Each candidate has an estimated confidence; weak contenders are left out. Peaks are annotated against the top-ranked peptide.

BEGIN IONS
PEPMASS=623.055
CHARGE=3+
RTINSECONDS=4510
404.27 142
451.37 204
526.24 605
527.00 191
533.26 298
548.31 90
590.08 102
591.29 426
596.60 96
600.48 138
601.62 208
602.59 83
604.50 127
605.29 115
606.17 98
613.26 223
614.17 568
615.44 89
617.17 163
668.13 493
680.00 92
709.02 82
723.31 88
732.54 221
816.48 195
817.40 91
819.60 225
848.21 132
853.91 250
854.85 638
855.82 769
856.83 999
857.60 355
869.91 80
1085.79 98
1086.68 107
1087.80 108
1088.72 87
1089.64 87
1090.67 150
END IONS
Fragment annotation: 404.27 b1; 451.37 y1; 526.24 y4²⁺; 533.26 b2; 591.29 y5²⁺; 617.17 p-H2O³⁺; 668.13 y7²⁺; 709.02 b8²⁺; 732.54 y8²⁺; 816.48 b5; 817.40 b5 M+1
Candidate sequences:
* (tmtpro)-VEPGEPAK(tmtpro)K(tmtpro) (almost certain, 99%)
Molecular formula: C66[13C]21H146N14[15N]6O23
Calculated monoisotopic mass: 1866.1396 Da
Matched intensity: 31%
Backbone bonds with an ion: 5 of 8
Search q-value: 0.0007
Taxon: Homo sapiens
Residues whose order the peaks leave open: P3-G4, P6-K8

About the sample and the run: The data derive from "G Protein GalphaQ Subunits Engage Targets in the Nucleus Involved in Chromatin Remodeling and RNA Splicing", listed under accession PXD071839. Sample from Homo sapiens. Sample details: strain: HEK293A; material: cells; extract: streptavidin pulldown of biotinylated proteins; multiplexed conditions: Galphaq(Q209L)-TurboID, Galphaq(wild type)-TurboID, TurboID-CaaX control. The proteins underwent trypsin digestion. The instrument was Orbitrap Fusion, and the fragmentation method was CID. The fragment scans are low resolution (about ±0.5 m/z).